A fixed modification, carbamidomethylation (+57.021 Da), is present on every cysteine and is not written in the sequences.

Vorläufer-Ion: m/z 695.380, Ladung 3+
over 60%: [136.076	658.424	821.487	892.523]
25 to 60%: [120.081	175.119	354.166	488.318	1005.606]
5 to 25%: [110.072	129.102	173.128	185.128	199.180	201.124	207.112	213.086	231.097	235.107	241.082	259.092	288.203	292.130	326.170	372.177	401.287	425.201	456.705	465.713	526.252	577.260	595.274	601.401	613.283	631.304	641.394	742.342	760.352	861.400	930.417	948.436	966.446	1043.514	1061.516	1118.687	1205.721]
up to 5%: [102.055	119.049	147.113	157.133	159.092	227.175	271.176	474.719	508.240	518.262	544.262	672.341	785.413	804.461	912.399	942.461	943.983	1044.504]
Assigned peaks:
y(1)	175.119
y(2)	288.203
y(3)	401.287
y(4)	488.318
y(5)	601.401
y(6)	658.424
y(7)	821.487
y(8)	892.523
y(9)	1005.606
y(10)	1118.687
y(11)	1205.721
b(2)	259.092
b(3)	372.177
b(5)	544.262
b(9)	966.446
y(2)-NH3	271.176
y(6)-NH3	641.394
y(7)-NH3	804.461
b(2)-H2O	241.082
b(3)-H2O	354.166
b(4)-H2O	425.201
b(5)-H2O	526.252
b(6)-H2O	613.283
b(7)-H2O	760.352
b(8)-H2O	861.400
b(9)-H2O	948.436
b(10)-H2O	1061.516
a(1)	102.055
a(2)	231.097
int. LA-CO	157.133
int. SL-CO	173.128
int. LA	185.128
int. LL-CO	199.180
int. SL	201.124
int. SF-CO	207.112
int. LL	227.175
int. SF	235.107
int. AYG	292.130
immonium F	120.081
immonium Y	136.076
Top hit: EELATSFTSLLAYGLSLIR (confidence 99%)
Chemical formula: C95H154N22O30
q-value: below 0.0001
Organism: Mus musculus
Precursor neutral mass: 2083.118 Da
Residues the ladder does not order: A4-T5, S6-T8

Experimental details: The sample was obtained from Mus musculus. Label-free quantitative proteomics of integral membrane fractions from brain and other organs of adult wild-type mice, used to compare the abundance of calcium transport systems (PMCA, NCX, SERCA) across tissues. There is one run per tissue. Conditions of this sample: genotype: wild type; material: spleen; extract: integral membrane fraction (carbonate-extracted); time: adult. Enzyme used for proteolysis: trypsin.